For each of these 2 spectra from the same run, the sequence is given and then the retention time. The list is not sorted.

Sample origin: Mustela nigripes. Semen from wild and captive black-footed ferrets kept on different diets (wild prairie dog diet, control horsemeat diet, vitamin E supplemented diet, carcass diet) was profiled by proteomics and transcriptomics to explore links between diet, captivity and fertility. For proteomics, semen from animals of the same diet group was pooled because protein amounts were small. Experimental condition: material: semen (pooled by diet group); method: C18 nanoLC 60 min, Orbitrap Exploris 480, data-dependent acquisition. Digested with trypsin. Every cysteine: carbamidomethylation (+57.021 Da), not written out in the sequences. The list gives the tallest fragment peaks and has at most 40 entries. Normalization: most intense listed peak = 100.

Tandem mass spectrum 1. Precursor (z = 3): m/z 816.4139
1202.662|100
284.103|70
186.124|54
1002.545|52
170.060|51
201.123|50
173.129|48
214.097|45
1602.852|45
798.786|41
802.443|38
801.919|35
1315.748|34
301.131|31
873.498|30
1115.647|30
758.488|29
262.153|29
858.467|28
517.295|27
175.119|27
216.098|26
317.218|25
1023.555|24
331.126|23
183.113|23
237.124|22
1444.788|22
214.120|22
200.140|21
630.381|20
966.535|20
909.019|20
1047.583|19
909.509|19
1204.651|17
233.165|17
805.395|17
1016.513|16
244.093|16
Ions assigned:
  317.218 y3
  517.295 y5
  630.381 y6
  758.488 y7
  873.498 y8
  1002.545 y9
  1115.647 y10
  1202.662 y11
  1315.748 y12
  1444.788 y13
  1602.852 y15
  801.919 y15(2+)
  858.467 y16(2+)
  301.131 b2
  284.103 b2-NH3
  173.129 int. IS-CO
  183.113 int. IS-H2O
  201.123 int. IS
  216.098 int. NT
  331.126 int. NTD
Candidate sequences:
  WNTDNTLGTEISLEN[+0.9840]KLAEGLK, 99%
Elution time: 42.3 minutes

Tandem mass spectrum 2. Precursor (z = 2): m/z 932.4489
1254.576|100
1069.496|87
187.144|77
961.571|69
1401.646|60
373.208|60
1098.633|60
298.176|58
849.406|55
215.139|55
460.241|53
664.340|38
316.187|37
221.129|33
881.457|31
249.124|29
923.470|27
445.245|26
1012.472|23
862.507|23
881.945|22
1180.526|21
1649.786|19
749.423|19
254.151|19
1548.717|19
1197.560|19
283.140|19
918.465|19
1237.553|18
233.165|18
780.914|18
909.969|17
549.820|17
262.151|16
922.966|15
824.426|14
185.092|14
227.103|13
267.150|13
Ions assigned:
  373.208 y3
  460.241 y4
  664.340 y6
  849.406 y8
  1012.472 y9
  1069.496 y10
  1197.560 y11
  1254.576 y12
  1401.646 y13
  1548.717 y14
  215.139 b2
  316.187 b3
  1180.526 y11-NH3
  1237.553 y12-NH3
  298.176 b3-H2O
  445.245 b4-H2O
  187.144 a2
  185.092 int. SP
  221.129 int. TF-CO
  227.103 int. PE
  249.124 int. TF
Candidate sequences:
  TLTFFGQGYGQGFSPEK, 99%
Elution time: 39.0 minutes